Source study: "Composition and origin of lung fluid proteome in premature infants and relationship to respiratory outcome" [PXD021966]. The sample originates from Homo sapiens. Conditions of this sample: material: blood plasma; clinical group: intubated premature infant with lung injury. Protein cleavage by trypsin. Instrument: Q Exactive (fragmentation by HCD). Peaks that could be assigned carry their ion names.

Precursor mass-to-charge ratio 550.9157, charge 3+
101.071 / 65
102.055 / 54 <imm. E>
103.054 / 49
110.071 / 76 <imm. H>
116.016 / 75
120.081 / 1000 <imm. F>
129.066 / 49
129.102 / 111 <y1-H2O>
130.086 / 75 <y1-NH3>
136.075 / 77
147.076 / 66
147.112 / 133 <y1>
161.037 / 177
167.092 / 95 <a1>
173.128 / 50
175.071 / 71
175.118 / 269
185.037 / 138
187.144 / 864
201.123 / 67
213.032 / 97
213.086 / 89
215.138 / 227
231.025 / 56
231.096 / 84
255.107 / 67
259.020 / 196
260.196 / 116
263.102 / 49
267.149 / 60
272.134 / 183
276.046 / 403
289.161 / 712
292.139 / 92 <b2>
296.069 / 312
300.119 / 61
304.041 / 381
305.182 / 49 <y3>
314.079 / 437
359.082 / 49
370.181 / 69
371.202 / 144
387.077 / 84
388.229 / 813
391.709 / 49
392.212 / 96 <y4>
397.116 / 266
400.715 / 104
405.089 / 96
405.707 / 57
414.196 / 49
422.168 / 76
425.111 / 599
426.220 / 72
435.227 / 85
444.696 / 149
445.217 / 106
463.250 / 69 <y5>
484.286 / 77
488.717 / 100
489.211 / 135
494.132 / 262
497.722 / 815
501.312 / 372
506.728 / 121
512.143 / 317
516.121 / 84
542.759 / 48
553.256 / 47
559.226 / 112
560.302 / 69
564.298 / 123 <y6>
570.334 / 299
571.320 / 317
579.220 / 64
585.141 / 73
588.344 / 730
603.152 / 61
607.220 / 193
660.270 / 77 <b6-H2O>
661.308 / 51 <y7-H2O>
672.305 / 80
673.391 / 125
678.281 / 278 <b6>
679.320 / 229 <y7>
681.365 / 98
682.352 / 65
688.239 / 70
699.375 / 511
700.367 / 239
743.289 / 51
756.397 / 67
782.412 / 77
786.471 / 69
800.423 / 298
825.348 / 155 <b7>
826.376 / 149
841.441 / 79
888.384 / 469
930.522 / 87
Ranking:
* H[Carbamidomethyl]PDEAAFFDTASTGK [very low, 20%]
* [Carbamidomethyl]-HPDEAAFFDTASTGK [very low, 10%]
Too few site-determining ions to place the modification firmly.
Measured neutral mass: 1649.725 Da